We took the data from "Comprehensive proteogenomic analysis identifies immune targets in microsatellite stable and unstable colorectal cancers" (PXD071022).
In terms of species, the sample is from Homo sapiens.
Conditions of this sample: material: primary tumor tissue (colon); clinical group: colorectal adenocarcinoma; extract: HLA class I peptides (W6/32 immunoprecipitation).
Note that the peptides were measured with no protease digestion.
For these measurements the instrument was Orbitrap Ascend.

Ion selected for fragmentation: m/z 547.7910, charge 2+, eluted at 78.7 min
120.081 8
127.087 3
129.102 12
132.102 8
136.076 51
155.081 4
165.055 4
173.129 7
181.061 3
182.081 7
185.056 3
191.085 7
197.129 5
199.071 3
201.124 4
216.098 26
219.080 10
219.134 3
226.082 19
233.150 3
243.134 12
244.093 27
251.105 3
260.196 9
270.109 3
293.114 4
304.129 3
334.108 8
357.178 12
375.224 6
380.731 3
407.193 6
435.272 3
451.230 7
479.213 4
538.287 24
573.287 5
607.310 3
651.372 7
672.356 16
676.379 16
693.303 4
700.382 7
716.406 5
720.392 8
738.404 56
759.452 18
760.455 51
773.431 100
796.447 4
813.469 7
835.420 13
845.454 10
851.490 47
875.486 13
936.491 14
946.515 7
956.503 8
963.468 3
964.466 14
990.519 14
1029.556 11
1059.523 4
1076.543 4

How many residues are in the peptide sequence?
9 amino acid residues.

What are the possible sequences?
#1 NEISIYDKL (0.99)

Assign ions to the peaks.
y(1) at 132.102, Y immonium at 136.076, a(2) at 216.098, b(2)-H2O at 226.082, b(2) at 244.093, y(2) at 260.196, b(3) at 357.178, y(3) at 375.224, internal YDK at 407.193, internal SIYD at 479.213, y(4) at 538.287, y(5) at 651.372, y(6)-H2O at 720.392, y(6) at 738.404, y(7) at 851.490
Likely interfering peptide: KESLDVYEL, charge 2, m/z 548.28; its peaks: b(5) at 573.287, b(6) at 672.356, b(7) at 835.420, b(8) at 964.466